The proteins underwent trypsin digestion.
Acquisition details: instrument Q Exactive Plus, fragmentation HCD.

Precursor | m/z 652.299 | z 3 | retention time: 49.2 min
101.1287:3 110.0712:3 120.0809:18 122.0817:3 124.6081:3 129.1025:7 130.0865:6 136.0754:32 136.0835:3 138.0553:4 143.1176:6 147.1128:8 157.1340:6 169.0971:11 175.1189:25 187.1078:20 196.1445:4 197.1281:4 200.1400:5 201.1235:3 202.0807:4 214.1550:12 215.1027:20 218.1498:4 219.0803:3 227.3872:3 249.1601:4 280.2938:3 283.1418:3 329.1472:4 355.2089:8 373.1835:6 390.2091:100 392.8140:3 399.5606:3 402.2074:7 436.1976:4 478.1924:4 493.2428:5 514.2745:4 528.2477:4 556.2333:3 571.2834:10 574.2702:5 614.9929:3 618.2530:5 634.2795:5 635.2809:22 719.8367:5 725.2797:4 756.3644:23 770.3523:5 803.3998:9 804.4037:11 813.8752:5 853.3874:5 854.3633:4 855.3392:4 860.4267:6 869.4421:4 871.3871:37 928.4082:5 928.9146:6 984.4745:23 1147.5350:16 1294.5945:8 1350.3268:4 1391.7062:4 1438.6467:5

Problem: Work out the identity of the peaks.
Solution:
147.1128: y1 +K
218.1498: y2 +A
355.2089: y3 +H
571.2834: y5 +SE
756.3644: y7 +GQ
871.3871: y8 +D
436.1976: y8^2
984.4745: y9 +L
1147.5350: y10 +Y
574.2702: y10^2
1294.5945: y11 +F
1438.6467: y13 +GS
719.8367: y13^2
770.3523: y14^2 +T
813.8752: y15^2 +S
928.4082: y17^2 +DN
215.1027: b2 +VD
329.1472: b3 +N
129.1025: y1-H2O
130.0865: y1-NH3
200.1400: y2-H2O
201.1235: y2-NH3
853.3874: y8-H2O
854.3633: y8-NH3
556.2333: b6-H2O
187.1078: a2
202.0807: int. NS
110.0712: imm H
120.0809: imm F
136.0754: imm Y
928.9146: y17^2+i

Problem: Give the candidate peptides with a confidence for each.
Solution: VDNSTGSFYLDGQSEHAK, probability 0.99

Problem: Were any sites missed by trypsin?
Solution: No site was missed.

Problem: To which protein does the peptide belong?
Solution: Peroxin/Ferlin domain-containing protein (Mp_3g08780, A0AAF6AYT3), residues 2222 to 2239 (other genes whose proteins hold it: 1).

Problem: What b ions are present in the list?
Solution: b2 and b3.

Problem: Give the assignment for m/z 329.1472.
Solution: The peak at m/z 329.1472 is the ion b3, which here means the first 3 residues (VDN), charge 1+.